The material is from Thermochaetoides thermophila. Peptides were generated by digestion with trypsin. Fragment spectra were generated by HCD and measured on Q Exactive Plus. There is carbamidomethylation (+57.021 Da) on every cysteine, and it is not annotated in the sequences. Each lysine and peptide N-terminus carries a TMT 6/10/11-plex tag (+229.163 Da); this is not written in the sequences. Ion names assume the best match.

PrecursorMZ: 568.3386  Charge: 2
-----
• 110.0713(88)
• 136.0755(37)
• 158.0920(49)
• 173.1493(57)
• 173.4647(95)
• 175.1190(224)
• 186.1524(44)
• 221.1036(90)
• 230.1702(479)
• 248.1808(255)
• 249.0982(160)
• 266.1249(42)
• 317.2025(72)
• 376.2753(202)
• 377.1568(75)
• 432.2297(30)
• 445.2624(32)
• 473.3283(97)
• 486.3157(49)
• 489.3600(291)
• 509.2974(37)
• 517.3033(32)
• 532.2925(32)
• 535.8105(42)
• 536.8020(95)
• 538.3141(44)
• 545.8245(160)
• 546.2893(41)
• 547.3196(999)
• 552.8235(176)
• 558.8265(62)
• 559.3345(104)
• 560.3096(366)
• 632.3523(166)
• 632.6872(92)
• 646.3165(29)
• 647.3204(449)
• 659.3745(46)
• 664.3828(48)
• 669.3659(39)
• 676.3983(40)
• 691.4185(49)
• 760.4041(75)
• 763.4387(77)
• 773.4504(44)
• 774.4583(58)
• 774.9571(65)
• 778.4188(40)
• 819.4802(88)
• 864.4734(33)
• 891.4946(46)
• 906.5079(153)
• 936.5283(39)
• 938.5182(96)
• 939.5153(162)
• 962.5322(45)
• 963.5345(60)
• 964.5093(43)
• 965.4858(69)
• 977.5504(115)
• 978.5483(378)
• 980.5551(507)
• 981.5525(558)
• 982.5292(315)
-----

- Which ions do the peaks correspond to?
  cleaved tag (230.1702), b1 (317.2025), y1 (376.2753), b3 (445.2624), y2 (489.3600), b4 (532.2925), p-H2O^2 (559.3345), b5 (647.3204), y4 (691.4185), b6 (760.4041), y6 (819.4802)

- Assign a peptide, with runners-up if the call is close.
  SGASDIK
Match probability: 0.98
Alternative assignments: none